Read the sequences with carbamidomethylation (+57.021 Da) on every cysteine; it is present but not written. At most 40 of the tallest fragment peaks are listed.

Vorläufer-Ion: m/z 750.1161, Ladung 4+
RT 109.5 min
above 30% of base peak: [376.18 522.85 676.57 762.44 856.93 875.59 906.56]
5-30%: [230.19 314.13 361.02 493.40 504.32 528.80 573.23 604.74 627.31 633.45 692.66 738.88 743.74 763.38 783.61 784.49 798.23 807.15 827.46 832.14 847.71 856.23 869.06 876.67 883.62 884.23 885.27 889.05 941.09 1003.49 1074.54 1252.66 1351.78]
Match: VGSDALWDHAEAVMTQVLAQIEEQSGGR
P(correct): 0.90
PTMs: none
Calculated mass: 2996.4298 Da
Error: +1.8 ppm
Neutral mass: 2996.435 Da
Order not fixed by the main ion series: V1-A12, M14-L18, S25-R28
Fragment annotation: 376.18 y4; 504.32 y5 +Q; 633.45 y6 +E; 762.44 y7 +E; 875.59 y8 +I; 1003.49 y9 +Q; 1074.54 y10 +A; 1252.66 b12; 1351.78 b13 +V; 676.57 b13^2; 783.61 b15-H2O^2; 847.71 b16-H2O^2; 763.38 y7+i; 876.67 y8+i

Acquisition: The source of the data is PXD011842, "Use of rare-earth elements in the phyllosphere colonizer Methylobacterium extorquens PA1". Origin (species): Methylorubrum extorquens PA1. enzyme=trypsin. MS/MS on Orbitrap Fusion, fragmentation by HCD. The fragment scans are low resolution (about ±0.5 m/z).